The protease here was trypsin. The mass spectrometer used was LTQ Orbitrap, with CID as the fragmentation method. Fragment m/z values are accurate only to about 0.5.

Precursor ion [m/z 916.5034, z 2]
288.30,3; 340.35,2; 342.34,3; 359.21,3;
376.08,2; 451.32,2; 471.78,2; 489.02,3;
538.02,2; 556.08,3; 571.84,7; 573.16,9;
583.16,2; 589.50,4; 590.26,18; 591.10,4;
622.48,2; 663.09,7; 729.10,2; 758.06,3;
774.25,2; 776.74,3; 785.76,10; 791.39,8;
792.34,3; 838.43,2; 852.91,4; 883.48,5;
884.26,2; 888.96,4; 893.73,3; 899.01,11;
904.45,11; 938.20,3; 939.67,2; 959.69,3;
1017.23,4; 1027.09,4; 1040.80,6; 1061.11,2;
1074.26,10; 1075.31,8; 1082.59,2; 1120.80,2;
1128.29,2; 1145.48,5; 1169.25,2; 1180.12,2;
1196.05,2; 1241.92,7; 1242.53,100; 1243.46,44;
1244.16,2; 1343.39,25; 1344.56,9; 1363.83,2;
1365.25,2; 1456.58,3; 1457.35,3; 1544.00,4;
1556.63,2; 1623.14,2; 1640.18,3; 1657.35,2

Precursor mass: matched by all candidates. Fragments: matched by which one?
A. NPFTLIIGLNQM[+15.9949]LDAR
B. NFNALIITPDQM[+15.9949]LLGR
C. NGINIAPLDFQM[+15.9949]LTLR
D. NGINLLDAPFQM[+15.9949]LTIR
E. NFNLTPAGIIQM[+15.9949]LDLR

NFNLTPAGIIQM[+15.9949]LDLR, choice E. Matched fragment ions of the b and y series: 3 for A, 4 for B, 3 for C, 2 for D and 19 for E.

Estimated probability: 99%
Identified fragments:
288.30	y2+
663.09	y5+
791.39	y6+
904.45	y7+
1074.26	y9+
1145.48	y10+
1242.53	y11+
1343.39	y12+
1456.58	y13+
785.76	y14++
376.08	b3+
489.02	b4+
590.26	b5+
758.06	b7+
774.25	y6-NH3+
573.16	b5-NH3+
591.10	b5+ M+1
792.34	y6+ M+1
1243.46	y11+ M+1
1344.56	y12+ M+1